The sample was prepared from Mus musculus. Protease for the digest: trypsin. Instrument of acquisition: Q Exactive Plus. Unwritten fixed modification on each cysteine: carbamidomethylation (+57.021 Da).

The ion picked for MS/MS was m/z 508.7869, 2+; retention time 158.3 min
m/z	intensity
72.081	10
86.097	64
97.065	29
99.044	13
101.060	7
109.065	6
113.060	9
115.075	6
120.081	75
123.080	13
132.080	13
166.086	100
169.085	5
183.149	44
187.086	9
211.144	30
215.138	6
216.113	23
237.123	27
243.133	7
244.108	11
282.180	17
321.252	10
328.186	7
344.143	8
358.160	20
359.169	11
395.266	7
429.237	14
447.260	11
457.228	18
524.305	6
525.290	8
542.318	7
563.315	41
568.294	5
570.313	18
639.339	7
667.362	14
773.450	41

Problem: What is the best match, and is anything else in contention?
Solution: LEDVLPLAF
How sure: 99%
Close rivals: n/a

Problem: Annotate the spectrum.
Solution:
y1: 166.086
F immonium: 120.081
L/I immonium: 86.097
int(LP-CO): 183.149
int(LP): 211.144
y2: 237.123
b3: 358.160
b5: 570.313
b4: 457.228
int(PLA): 282.180
b6: 667.362
a4: 429.237
y4: 447.260
V immonium: 72.081
int(EDV): 344.143
b2: 243.133
a5: 542.318
int(LPLA): 395.266
int(DVL): 328.186
a2: 215.138

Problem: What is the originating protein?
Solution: Heterochromatin protein 1-binding protein 3 (Hp1bp3, Q3TEA8), residues 259 to 267.

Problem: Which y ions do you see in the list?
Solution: y1, y2 and y4.